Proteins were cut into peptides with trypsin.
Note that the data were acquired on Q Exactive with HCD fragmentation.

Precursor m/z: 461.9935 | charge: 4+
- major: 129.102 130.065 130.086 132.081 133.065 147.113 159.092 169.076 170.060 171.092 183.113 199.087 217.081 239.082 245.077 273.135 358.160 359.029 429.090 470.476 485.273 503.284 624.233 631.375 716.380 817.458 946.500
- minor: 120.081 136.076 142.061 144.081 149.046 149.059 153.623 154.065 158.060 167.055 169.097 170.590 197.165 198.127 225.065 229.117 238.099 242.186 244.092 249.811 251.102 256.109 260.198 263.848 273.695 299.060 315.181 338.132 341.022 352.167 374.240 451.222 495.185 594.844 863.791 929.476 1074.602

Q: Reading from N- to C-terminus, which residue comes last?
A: That is lysine (K).

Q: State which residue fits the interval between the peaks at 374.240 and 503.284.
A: They sit 129.044 apart, and that matches glutamate (E) (residue mass 129.043).

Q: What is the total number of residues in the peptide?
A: 14 residues.

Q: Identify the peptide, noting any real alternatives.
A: NWLDEIKEWKENLK [99%]

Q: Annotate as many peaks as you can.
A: y1-H2O 129.10, imm. W 159.09, y1-NH3 130.09, y1 147.11, y7 946.50, y4 503.28, a2 273.14, y6 817.46, y5 631.38, y11²⁺ 716.38, int(LDE) 358.16, y4-H2O 485.27, y7-NH3 929.48, y3 374.24, y2 260.20, y2-H2O 242.19, y8 1074.60

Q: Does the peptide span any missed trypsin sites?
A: 2, on the C-terminal side of K7 and K10.

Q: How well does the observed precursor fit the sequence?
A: The theoretical value, m/z 461.9940, yields a relative error of -1.1 ppm.

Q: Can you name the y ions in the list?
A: y1, y2, y3, y4, y5, y6, y7, y8 and y11.